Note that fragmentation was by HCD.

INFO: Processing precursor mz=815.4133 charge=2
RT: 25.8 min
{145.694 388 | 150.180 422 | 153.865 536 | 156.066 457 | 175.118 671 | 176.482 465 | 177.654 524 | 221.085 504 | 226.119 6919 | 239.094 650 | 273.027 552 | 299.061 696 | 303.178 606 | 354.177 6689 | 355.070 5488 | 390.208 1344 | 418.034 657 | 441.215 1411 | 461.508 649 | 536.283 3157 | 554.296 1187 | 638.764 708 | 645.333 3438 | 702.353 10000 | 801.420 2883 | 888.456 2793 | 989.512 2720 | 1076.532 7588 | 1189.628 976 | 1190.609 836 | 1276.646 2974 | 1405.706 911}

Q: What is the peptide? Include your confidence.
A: PQQSISTSVGPSASQR (confident, 99%)

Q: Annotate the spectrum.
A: 175.118 y1 | 226.119 b2 | 303.178 y2 | 354.177 b3 | 390.208 y3 | 441.215 b4 | 536.283 b5-H2O | 554.296 b5 | 645.333 y6 | 702.353 y7 | 801.420 y8 | 888.456 y9 | 989.512 y10 | 1076.532 y11 | 1189.628 y12 | 1276.646 y13

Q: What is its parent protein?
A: Ras-related protein Rab-2B (RAB2B, Q8WUD1), residues 189 to 204.

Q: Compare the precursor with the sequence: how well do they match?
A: That is an error of +0.1 ppm, since the calculated m/z is 815.4132.

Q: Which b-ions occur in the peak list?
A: b2, b3, b4 and b5.